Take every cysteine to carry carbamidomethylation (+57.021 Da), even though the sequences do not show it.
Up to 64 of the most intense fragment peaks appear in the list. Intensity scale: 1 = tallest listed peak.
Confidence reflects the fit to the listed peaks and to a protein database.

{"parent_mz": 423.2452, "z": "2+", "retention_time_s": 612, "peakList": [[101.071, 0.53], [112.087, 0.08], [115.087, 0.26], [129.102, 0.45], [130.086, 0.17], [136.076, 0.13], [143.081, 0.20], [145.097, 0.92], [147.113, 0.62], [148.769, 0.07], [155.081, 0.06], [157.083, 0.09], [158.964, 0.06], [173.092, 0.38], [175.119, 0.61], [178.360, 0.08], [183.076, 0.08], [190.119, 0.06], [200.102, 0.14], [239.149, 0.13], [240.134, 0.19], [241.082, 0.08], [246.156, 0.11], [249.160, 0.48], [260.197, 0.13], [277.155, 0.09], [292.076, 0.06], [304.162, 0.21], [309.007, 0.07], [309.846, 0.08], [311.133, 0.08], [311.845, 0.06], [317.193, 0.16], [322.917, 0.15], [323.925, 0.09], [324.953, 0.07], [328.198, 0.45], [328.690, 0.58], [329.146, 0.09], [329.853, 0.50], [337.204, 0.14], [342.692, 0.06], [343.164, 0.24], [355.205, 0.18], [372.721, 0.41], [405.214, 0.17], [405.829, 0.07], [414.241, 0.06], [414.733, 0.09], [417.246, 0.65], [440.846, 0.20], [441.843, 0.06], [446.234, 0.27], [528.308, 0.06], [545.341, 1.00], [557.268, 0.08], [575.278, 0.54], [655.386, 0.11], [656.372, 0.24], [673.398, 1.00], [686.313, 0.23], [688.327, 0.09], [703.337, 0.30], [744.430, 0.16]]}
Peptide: TAQKIER - secure, 99%
Calculated monoisotopic mass: 844.4767 Da
Mass error: -1.0 ppm
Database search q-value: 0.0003
Stretches of unproven order: none
What each peak is:
  101.071 imm. Q
  112.087 imm. R-NH3
  145.097 a2
  155.081 b2-H2O
  173.092 b2
  175.119 y1
  200.102 int AQ
  304.162 y2
  328.198 y5-H2O++
  328.690 y5-NH3++
  337.204 y5++
  372.721 y6++
  414.241 parent-H2O++
  414.733 parent-NH3++
  417.246 y3
  545.341 y4
  655.386 y5-H2O
  656.372 y5-NH3
  673.398 y5
  744.430 y6
Probable second peptide in the scan: AAQEEAAR [z=2] - b2 143.081, y2 246.156, y3 317.193, y4 446.234, y5 575.278, y6 703.337

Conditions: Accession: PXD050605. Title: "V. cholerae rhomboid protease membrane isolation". Species of origin: Vibrio cholerae O1 biovar El Tor str. N16961. Proteins were cut into peptides with trypsin. Acquisition was done on Orbitrap Fusion Lumos.